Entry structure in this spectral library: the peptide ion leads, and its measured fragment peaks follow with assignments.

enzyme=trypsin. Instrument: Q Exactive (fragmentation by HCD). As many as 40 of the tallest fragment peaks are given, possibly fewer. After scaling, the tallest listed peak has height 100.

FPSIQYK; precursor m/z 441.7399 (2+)
63.637 6 / 70.066 81 "immonium P" / 72.082 30 / 74.061 6
84.082 30 "immonium K-17" / 86.097 72 "immonium L/I" / 120.081 95 "immonium F" / 124.076 12
129.102 30 "y1-18" / 130.086 12 "y1-17" / 136.076 10 "immonium Y" / 143.118 54
147.113 12 "y1" / 175.119 15 / 185.092 6 "int PS" / 199.181 8
204.134 12 / 217.134 19 "a2" / 245.128 7 "b2" / 258.161 6
310.176 8 "y2" / 329.183 6 "int SIQ" / 368.206 100 "y6^2" / 388.209 15
388.545 8 / 388.877 6 / 406.531 7 / 406.865 8
438.237 6 "y3" / 469.770 22 / 477.768 13 / 527.785 7
549.964 10 / 550.298 13 / 550.631 7 / 551.324 8 "y4"
575.809 24 / 599.358 7 / 638.352 35 "y5" / 735.405 22 "y6"
Confidence: high, 99%

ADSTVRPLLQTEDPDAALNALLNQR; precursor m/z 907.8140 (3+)
213.087 21 "int DP" / 228.134 8 "int LN" / 284.124 23 "int PDA" / 303.178 13 "y2"
327.166 9 / 328.114 10 "int DPD" / 346.124 14 "int TED" / 355.161 15 "int PDAA"
417.221 52 "y3" / 530.305 52 "y4" / 541.306 9 "b10^2" / 630.322 29 "b6"
643.390 48 "y5" / 648.357 39 "y12^2" / 714.430 40 "y6" / 765.890 8
791.410 12 / 797.405 11 / 828.470 100 "y7" / 840.458 19 "b8"
846.415 8 "b16-18^2" / 855.419 18 "b16^2" / 856.417 28 / 881.939 9 "b17-18^2"
890.943 15 "b17^2" / 941.555 62 "y8" / 953.537 44 "b9" / 1012.592 47 "y9"
1040.023 22 "b20^2" / 1081.602 34 "b10" / 1083.626 24 "y10" / 1182.649 9 "b11"
1186.116 10 / 1186.613 21 / 1198.654 14 "y11" / 1295.708 59 "y12"
1311.693 25 "b12" / 1410.732 19 "y13" / 1426.719 77 "b13" / 1471.794 12
Confidence: high, 99%

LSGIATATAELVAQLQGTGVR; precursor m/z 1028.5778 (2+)
175.119 15 "y1" / 186.124 12 / 214.119 11 / 240.134 16 "b3-18"
258.145 25 "b3" / 311.171 9 / 329.182 30 "int SGIA" / 331.209 16 "y3"
343.234 28 "a4" / 361.187 10 / 371.230 10 "b4" / 412.221 16
414.276 10 / 432.253 10 "y4" / 442.267 16 "b5" / 483.256 15
489.279 41 "y5" / 501.267 11 / 525.305 18 "b6-18" / 539.257 12
596.342 19 "b7-18" / 614.354 12 "b7" / 617.337 34 "y6" / 697.394 13 "b8-18"
730.421 35 "y7" / 768.432 12 "b9-18" / 806.401 9 / 858.480 42 "y8"
897.469 12 "b10-18" / 915.481 15 "b10" / 929.517 100 "y9" / 1010.558 12 "b11-18"
1141.671 42 "y11" / 1270.712 55 "y12" / 1341.750 48 "y13" / 1442.797 68 "y14"
1513.832 35 "y15" / 1610.799 36 / 1614.885 36 "y16" / 1685.922 27 "y17"
Confidence: high, 99%